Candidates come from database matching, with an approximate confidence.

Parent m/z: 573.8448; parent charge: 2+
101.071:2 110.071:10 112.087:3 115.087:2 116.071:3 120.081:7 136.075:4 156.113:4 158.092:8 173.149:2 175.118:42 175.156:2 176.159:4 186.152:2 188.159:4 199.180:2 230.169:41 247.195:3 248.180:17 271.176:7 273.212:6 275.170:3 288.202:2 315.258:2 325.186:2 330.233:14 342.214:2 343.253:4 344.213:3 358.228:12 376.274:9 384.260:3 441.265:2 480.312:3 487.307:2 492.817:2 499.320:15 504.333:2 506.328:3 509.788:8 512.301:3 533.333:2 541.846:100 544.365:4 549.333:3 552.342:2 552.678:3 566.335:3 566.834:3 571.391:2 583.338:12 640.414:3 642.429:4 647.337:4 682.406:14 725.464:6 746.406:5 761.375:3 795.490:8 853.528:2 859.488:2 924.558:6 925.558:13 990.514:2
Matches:
1. [TMT6plex]-QM[Oxidation]AAVLLR [very high, 99%]
PTMs: a TMT 6/10/11-plex tag on the N-terminus and oxidation on M2 | Elemental formula: C47[13C]4H92N13[15N]O13S | Theoretical neutral mass: 1145.6794 Da | Mass error: -3.8 ppm | Share of listed intensity explained: 62% | Backbone bonds with an ion: 7 of 7 | Protein match: Importin-5 (Ipo5, Q8BKC5) | Location: 60-67 | Precursor neutral mass: 1145.675 Da | Order not fixed by the main ion series: none
Peak identities:
- y1, 175.118
- y2, 288.202
- y5, 571.391
- y6, 642.429
- b1, 358.228
- b4, 647.337
- b5, 746.406
- b6, 859.488
- y1-NH3, 158.092
- y2-NH3, 271.176
- y3-NH3, 384.260
- y7-CH4SO, 725.464
- b2-CH4SO, 441.265
- b3-CH4SO, 512.301
- b4-CH4SO, 583.338
- b5-CH4SO, 682.406
- b6-CH4SO, 795.490
- a1, 330.233
- precursor-CH4SO^2, 541.846
- imm Q, 101.071
- imm R-NH3, 112.087
- intact tag, 230.169

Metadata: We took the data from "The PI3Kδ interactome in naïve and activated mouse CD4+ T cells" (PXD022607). The sample comes from Mus musculus. Experimental condition: material: CD4+ T cell blasts; extract: streptavidin affinity purification; mixed: p110δ-AviTag vs control pull-down, unstimulated vs TCR-stimulated. Enzyme: trypsin. Fragmentation by HCD; spectra measured on Q Exactive Plus.